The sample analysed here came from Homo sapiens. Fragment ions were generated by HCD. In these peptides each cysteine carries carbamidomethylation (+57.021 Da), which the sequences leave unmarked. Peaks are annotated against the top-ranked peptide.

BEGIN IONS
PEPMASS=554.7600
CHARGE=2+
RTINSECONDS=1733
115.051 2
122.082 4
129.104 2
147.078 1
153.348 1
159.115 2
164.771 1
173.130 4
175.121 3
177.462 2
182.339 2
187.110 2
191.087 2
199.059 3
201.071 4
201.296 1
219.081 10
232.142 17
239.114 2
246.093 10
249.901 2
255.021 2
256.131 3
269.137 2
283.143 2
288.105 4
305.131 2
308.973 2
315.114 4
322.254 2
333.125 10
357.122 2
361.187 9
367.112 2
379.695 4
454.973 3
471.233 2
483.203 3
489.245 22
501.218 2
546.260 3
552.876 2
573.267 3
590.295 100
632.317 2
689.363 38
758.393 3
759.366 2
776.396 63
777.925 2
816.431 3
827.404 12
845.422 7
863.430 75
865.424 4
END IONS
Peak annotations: 175.121 y1; 232.142 y2; 361.187 y3; 489.245 y4; 590.295 y5; 689.363 y6; 776.396 y7; 863.430 y8; 115.051 b2; 246.093 b3; 333.125 b4; 471.233 y4-H2O; 573.267 y5-NH3; 759.366 y7-NH3; 379.695 y7-H2O 2+; 845.422 y8-H2O; 315.114 b4-H2O; 501.218 b6-H2O; 305.131 a4; 159.115 internal-SV-CO; 187.110 internal-SV; 191.087 internal-MS-CO; 201.071 internal-MS-H2O; 219.081 internal-MS
Top hit: GGMSSVTQEGR - 0.99
Calculated monoisotopic mass: 1107.4979 Da
Mass error: +6.8 ppm
Explained intensity: 83%
Organism: Homo sapiens
Order not shown by the fragments: none